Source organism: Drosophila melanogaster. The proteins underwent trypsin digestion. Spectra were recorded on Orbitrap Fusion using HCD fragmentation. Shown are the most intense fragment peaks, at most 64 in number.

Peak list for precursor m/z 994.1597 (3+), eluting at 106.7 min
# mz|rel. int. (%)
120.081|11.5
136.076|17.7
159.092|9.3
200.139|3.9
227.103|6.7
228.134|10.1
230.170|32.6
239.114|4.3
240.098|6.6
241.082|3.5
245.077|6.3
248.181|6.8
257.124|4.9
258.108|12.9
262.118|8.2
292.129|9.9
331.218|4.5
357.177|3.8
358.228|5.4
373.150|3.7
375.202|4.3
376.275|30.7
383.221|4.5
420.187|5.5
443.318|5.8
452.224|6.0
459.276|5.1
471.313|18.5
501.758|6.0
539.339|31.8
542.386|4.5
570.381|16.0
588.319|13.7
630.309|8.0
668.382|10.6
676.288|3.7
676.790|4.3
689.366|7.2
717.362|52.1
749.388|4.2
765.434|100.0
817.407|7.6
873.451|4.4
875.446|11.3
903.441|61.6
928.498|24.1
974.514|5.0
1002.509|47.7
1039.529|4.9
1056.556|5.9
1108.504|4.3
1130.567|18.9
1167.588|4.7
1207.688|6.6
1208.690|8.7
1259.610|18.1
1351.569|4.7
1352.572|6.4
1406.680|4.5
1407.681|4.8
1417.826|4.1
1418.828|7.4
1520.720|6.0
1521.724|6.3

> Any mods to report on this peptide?
Yes (a TMT 6/10/11-plex tag on the N-terminus and a TMT 6/10/11-plex tag on K19).

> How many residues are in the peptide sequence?
19 amino acid residues.

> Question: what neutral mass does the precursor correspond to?
2979.457 Da [(m/z − 1.00728) × 3].

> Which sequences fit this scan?
(+229.16)-TQEEWVQEFNLYQQYPEYK(+229.16), probability 99%

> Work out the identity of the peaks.
| m/z | ion |
|---|---|
| 120.081 | Imm-F |
| 136.076 | Imm-Y |
| 159.092 | Imm-W |
| 200.139 | VQ-CO internal |
| 227.103 | PE internal |
| 228.134 | VQ internal |
| 230.170 | intact tag |
| 240.098 | QE-H2O internal |
| 257.124 | QQ internal |
| 258.108 | QE internal |
| 262.118 | FN internal |
| 292.129 | YQ internal |
| 331.218 | b1 |
| 357.177 | VQE internal |
| 375.202 | FNL internal |
| 376.275 | y1 |
| 383.221 | y4++ |
| 420.187 | YQQ internal |
| 459.276 | b2 |
| 539.339 | y2 |
| 588.319 | b3 |
| 668.382 | y3 |
| 689.366 | a4 |
| 717.362 | b4 |
| 765.434 | y4 |
| 875.446 | a5 |
| 903.441 | b5 |
| 928.498 | y5 |
| 974.514 | a6 |
| 1002.509 | b6 |
| 1039.529 | y14++ |
| 1056.556 | y6 |
| 1130.567 | b7 |
| 1167.588 | y7-NH3 |
| 1259.610 | b8 |
| 1406.680 | b9 |
| 1407.681 | b9 M+1 |
| 1520.720 | b10 |
| 1521.724 | b10 M+1 |

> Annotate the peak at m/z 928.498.
The ion y5 gives the peak at m/z 928.498; it corresponds to the last 5 residues (YPEYK), charge 1+.